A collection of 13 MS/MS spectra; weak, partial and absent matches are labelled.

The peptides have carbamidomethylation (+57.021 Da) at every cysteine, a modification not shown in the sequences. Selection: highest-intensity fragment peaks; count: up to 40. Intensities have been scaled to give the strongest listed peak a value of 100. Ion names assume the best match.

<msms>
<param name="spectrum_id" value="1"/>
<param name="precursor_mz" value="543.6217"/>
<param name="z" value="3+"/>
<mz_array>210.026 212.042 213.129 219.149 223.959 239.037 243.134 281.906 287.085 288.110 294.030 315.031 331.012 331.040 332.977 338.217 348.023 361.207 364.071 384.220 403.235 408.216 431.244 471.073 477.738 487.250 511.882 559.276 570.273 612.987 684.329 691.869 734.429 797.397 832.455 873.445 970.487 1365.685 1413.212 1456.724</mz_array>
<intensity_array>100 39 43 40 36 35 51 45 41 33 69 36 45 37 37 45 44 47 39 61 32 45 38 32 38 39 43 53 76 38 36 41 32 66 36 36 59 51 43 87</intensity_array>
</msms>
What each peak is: y4 at 570.273 | y6 at 797.397 | y11++ at 691.869 | b7 at 832.455 | y11-NH3 at 1365.685 | b4-NH3 at 487.250 | b7-NH3++ at 408.216 | a2 at 219.149
First choice: VFKEISQLNTM[Oxidation]FR - probable
Intensity explained: 21%

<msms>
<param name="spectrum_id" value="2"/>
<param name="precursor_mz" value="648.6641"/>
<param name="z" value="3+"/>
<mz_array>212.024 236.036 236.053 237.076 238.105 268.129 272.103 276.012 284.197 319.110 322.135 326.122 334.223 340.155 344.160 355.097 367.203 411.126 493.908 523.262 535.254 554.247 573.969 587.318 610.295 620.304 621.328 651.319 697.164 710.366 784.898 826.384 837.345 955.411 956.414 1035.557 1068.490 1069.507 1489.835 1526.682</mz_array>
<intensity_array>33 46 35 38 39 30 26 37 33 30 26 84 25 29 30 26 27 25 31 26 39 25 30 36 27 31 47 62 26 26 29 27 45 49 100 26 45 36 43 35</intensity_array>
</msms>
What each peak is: y5 at 651.319 | y5-CH4SO at 587.318
First choice: LEILSHEGSVVETIDM[Oxidation]R - possible

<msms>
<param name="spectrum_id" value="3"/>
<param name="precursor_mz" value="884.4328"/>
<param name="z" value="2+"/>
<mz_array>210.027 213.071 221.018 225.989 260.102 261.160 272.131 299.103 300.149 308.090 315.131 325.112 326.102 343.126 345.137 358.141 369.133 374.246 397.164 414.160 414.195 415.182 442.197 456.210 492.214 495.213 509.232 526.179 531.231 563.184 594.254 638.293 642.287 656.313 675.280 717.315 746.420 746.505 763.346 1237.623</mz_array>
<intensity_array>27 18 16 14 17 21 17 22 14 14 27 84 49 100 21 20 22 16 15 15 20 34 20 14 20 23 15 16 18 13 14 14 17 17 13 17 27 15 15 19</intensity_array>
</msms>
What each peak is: y2 at 261.160 | y3 at 374.246 | y6 at 746.420 | y11 at 1237.623 | b6 at 531.231 | b4-H2O at 343.126 | b5-H2O at 442.197 | b8-H2O at 717.315
First choice: DGSTVAFGDTACVLINK - probable
Intensity explained: 26%

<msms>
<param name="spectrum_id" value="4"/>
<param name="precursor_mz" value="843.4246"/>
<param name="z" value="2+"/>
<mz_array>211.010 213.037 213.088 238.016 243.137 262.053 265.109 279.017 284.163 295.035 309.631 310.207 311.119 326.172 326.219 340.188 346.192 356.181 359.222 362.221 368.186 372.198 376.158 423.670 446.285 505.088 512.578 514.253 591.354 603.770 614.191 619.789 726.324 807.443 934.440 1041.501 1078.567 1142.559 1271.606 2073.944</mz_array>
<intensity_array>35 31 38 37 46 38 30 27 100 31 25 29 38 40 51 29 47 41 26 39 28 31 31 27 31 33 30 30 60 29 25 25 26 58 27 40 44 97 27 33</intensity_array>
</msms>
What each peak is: y7 at 807.443 | y9 at 1041.501 | y10 at 1142.559 | y11 at 1271.606 | y10-CH4SO at 1078.567 | b3-H2O at 284.163
First choice: LSTLETSM[Oxidation]SEFGVIR - probable
Intensity explained: 24%

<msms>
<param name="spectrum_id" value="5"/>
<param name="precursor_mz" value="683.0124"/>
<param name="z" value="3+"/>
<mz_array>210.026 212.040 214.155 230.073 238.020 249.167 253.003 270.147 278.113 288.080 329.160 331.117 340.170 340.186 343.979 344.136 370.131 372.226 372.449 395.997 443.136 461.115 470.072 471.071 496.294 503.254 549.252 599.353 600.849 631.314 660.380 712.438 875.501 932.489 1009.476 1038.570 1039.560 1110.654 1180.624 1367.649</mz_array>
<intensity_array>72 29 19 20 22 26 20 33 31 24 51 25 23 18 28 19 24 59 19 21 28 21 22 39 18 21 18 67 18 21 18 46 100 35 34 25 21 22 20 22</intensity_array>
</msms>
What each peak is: y3 at 372.226 | y5 at 599.353 | y6 at 712.438 | y7 at 875.501 | y8 at 1038.570 | b9 at 1009.476
First choice: GLTYNDTMLYYLNLPQK - probable
Intensity explained: 28%

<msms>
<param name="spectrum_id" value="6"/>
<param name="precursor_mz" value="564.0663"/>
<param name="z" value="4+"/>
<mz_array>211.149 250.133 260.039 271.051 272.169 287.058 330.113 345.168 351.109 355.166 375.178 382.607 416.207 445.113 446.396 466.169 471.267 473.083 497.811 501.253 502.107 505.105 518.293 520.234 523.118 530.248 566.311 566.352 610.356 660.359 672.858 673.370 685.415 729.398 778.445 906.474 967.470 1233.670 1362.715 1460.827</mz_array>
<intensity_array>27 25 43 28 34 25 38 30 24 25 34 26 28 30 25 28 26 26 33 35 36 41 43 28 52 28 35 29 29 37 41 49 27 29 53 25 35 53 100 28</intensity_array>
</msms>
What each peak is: y5 at 518.293 | y7 at 778.445 | b4 at 471.267 | b12 at 1362.715 | b8-H2O at 906.474 | b12-H2O++ at 672.858
First choice: KWGVPIDQHSITILFNGLSK - probable
Intensity explained: 21%

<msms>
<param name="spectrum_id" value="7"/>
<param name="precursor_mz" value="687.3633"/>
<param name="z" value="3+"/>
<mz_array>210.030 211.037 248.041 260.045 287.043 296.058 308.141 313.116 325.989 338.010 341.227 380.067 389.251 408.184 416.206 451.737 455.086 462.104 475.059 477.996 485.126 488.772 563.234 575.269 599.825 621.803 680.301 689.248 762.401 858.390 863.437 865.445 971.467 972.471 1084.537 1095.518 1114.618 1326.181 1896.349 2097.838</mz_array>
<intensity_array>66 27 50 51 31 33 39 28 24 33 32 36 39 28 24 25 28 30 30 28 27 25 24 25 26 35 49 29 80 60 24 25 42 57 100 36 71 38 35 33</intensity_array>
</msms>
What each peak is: y8 at 762.401 | y9 at 863.437 | y10++ at 488.772 | b8 at 858.390 | b9 at 971.467 | b10 at 1084.537
First choice: LINEDDSALLLTGSSDGVIK - probable
Intensity explained: 22%

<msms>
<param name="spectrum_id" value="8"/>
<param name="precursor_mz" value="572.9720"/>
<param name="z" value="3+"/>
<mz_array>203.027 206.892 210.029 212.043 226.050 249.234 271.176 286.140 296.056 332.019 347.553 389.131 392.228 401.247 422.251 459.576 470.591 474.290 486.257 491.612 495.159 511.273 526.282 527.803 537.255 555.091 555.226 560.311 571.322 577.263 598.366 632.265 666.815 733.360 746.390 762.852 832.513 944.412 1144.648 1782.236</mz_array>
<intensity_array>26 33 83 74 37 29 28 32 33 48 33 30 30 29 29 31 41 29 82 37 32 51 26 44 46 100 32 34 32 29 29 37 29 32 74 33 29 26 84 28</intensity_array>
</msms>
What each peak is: y5 at 560.311 | y6 at 746.390 | y9++ at 486.257
First choice: ILDLGYAPGAWSQVAR - possible

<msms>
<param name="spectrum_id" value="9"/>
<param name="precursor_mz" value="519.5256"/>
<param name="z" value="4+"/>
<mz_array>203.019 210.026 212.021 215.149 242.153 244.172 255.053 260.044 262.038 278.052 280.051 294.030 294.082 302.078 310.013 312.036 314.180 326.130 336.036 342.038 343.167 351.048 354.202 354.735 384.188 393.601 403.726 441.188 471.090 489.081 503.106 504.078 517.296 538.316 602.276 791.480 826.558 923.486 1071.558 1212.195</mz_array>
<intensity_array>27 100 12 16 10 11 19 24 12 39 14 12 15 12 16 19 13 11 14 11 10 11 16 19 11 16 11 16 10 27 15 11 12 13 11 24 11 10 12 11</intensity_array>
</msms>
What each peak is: y6++ at 403.726 | y8++ at 517.296
First choice: SVGPEKDIESINKDFLQR - possible

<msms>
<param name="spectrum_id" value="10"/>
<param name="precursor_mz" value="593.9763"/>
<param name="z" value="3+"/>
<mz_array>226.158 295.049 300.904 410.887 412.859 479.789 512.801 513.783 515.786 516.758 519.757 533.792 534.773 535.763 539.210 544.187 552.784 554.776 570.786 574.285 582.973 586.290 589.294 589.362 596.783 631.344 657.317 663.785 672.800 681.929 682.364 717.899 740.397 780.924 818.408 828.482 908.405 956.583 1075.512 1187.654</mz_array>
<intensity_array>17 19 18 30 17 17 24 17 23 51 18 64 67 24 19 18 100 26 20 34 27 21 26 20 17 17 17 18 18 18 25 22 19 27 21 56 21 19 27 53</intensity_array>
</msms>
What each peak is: y7 at 828.482 | y8 at 956.583 | y12++ at 717.899 | b11++ at 589.294 | y14-H2O++ at 780.924
First choice: SNGSSEVYKPKEEVVK - probable
Intensity explained: 13%

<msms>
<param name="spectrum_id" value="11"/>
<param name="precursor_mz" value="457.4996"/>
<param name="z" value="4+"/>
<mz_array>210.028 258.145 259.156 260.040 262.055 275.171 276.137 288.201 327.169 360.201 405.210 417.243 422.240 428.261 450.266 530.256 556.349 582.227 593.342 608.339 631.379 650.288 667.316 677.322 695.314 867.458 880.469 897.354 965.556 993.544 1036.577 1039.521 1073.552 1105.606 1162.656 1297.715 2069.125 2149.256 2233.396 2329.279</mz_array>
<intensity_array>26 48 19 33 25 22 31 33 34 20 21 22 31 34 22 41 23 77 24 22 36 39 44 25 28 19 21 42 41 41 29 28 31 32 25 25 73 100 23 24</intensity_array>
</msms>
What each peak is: y2 at 275.171 | y3 at 422.240 | y5 at 608.339 | y11 at 1297.715 | b5 at 530.256 | b8 at 880.469 | b9 at 993.544 | y2-NH3 at 258.145 | y3-NH3 at 405.210 | b3-NH3 at 327.169 | a9 at 965.556 | int PRLPE at 593.342
First choice: SQKGEPPRLPESVFQK - probable
Intensity explained: 28%

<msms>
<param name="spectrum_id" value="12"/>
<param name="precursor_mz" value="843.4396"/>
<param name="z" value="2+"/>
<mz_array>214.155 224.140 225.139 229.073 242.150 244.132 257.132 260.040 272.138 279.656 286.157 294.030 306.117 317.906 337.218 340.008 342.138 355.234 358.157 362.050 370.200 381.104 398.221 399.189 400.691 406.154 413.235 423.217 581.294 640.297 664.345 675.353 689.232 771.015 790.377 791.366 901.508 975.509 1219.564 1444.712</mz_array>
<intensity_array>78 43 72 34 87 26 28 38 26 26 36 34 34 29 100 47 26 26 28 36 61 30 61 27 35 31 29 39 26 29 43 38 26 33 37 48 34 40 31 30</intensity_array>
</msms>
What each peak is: y6 at 675.353 | y7 at 790.377 | y13 at 1444.712 | b2 at 242.150 | b3 at 355.234 | b2-H2O at 224.140 | b3-H2O at 337.218 | a2 at 214.155
First choice: QILLEDLADIEGNSR - probable
Intensity explained: 28%

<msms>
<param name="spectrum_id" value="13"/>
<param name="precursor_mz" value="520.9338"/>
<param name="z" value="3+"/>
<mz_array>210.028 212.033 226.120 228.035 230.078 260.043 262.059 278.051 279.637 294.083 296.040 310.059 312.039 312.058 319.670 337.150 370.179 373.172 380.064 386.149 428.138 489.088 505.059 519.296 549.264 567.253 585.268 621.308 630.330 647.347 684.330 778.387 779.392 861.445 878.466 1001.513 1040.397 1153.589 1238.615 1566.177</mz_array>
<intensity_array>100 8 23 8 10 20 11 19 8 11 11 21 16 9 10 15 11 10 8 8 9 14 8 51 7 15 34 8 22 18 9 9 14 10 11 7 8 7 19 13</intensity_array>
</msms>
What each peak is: y4 at 519.296 | y5 at 647.347 | y6 at 778.387 | b4 at 370.179 | b6 at 585.268 | b7 at 684.330 | y5-NH3 at 630.330 | b6-H2O at 567.253
First choice: NPTGNTVVMQPQFK - probable
Intensity explained: 27%

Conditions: Taxon: Saccharomyces cerevisiae. Enzyme: trypsin. The mass spectrometer used for acquisition was impact II. Fragment peaks have been charge-reduced to 1+ wherever their charge could be determined.